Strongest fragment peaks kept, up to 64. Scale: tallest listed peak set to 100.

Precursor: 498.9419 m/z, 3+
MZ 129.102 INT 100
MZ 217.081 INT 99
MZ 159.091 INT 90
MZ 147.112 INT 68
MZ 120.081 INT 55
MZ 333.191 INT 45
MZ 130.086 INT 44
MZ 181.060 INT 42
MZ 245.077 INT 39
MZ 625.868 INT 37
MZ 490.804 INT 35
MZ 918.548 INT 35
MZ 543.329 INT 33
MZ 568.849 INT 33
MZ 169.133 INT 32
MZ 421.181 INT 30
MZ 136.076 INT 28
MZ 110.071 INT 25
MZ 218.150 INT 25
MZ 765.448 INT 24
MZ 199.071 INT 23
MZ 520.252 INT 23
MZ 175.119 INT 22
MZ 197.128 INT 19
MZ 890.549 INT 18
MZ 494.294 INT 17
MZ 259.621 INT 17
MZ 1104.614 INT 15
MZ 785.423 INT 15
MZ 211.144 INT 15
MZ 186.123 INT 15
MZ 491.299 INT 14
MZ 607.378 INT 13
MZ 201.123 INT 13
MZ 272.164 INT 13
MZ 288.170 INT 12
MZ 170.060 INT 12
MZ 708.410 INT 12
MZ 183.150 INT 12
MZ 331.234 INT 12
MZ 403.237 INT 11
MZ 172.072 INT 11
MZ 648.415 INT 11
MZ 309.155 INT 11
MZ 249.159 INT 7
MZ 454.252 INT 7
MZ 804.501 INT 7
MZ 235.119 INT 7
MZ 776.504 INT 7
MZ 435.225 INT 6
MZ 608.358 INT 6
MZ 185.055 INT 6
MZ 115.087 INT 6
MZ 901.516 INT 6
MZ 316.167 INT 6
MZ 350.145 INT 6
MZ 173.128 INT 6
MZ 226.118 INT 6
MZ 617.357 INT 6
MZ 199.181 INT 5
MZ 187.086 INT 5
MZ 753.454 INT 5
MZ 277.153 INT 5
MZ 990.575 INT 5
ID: DENGVARPLPLWK - 99%
Chemical formula: C68H107N19O19
Precursor error: +3.2 ppm
Source protein: 2-oxoglutarate/malate translocase OMT (TGGT1_274060, S7V4E3)
Position in protein: 119-131
Taxon: Toxoplasma gondii
Neutral mass: 1493.804 Da
Order taken from the database: D1-E2, G4-V5, A6-R7, P8-L9, P10-L11
Annotated peaks: 147.112 is y1 +K; 333.191 is y2 +W; 543.329 is y4 +PL; 272.164 is y4++; 753.454 is y6 +PL; 490.804 is y8++ +AR; 568.849 is y10++ +GV; 625.868 is y11++ +N; 245.077 is b2 +DE; 129.102 is y1-H2O; 130.086 is y1-NH3; 316.167 is y2-NH3; 617.357 is y11-NH3++; 217.081 is a2; 159.091 is imm W

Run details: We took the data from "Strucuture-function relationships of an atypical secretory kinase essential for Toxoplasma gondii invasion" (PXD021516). Sample origin: Toxoplasma gondii GT1. The digest was prepared with trypsin. The mass spectrometer used for acquisition was Q Exactive Plus.